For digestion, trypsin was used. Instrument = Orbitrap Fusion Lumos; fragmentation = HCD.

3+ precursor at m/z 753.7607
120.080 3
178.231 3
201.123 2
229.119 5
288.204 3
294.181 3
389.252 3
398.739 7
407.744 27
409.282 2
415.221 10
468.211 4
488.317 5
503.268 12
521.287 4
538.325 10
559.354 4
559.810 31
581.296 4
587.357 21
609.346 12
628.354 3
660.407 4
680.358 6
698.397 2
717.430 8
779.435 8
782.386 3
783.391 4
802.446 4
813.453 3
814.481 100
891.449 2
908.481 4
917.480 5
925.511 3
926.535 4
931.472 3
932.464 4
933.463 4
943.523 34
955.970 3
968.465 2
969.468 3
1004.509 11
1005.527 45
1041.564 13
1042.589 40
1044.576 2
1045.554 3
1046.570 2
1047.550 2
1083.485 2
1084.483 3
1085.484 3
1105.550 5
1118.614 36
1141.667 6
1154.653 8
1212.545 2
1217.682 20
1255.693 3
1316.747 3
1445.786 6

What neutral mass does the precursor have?
2258.260 Da; that is (m/z − 1.00728) times 3.

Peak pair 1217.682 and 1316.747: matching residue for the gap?
The step is 99.065; valine (V) has residue mass 99.068 and matches it.

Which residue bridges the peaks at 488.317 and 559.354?
It works out to 71.037, which fits alanine (A) (residue mass 71.037).

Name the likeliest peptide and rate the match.
VPVIEPSGPELVVEPGTAVTLR 0.98

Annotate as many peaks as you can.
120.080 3 n/a
178.231 3 n/a
201.123 2 internal VT
229.119 5 internal VE
288.204 3 y2
294.181 3 n/a
389.252 3 y3
398.739 7 y8-18(2+)
407.744 27 y8(2+)
409.282 2 b4
415.221 10 n/a
468.211 4 internal PSGPE
488.317 5 y4
503.268 12 n/a
521.287 4 n/a
538.325 10 b5
559.354 4 y5
559.810 31 n/a
581.296 4 internal PSGPEL
587.357 21 n/a
609.346 12 n/a
628.354 3 n/a
660.407 4 y6
680.358 6 n/a
698.397 2 n/a
717.430 8 y7
779.435 8 b8
782.386 3 n/a
783.391 4 n/a
802.446 4 n/a
813.453 3 n/a
814.481 100 y8
891.449 2 n/a
908.481 4 n/a
917.480 5 y18-17(2+)
925.511 3 y9-18
926.535 4 n/a
931.472 3 n/a
932.464 4 n/a
933.463 4 n/a
943.523 34 y9
955.970 3 n/a
968.465 2 n/a
969.468 3 n/a
1004.509 11 n/a
1005.527 45 b10
1041.564 13 n/a
1042.589 40 y10
1044.576 2 n/a
1045.554 3 n/a
1046.570 2 n/a
1047.550 2 n/a
1083.485 2 n/a
1084.483 3 n/a
1085.484 3 n/a
1105.550 5 n/a
1118.614 36 b11
1141.667 6 y11
1154.653 8 n/a
1212.545 2 n/a
1217.682 20 b12
1255.693 3 n/a
1316.747 3 b13
1445.786 6 b14

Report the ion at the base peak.
m/z 814.481 is assigned as y8, that is, the last 8 residues (PGTAVTLR), charge 1+.